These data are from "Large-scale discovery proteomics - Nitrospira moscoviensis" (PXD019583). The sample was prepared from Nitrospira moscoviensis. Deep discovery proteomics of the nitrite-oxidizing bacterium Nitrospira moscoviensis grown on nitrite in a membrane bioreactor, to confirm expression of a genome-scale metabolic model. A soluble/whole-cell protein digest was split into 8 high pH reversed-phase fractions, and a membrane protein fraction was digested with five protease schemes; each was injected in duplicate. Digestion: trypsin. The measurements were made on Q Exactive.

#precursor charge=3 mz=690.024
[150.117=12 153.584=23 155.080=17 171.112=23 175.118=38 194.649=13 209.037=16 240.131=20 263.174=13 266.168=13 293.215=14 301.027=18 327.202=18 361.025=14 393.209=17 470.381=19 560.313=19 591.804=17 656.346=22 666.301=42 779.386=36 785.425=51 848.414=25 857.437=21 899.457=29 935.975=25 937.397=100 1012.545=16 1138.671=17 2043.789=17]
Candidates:
#1 TPGVGEHQLHINPQAAKDR (prob. 90%)
PTMs: none
Calculated mass: 2067.0610 Da
Matched intensity: 30%
Bond coverage: 6 of 18
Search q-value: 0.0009
Observed mass: 2067.050 Da
Fragment assignments:
175.12 y1
560.31 y5
785.43 y7
393.21 y7++
899.46 y8
1012.55 y9
857.44 y15++
171.11 a2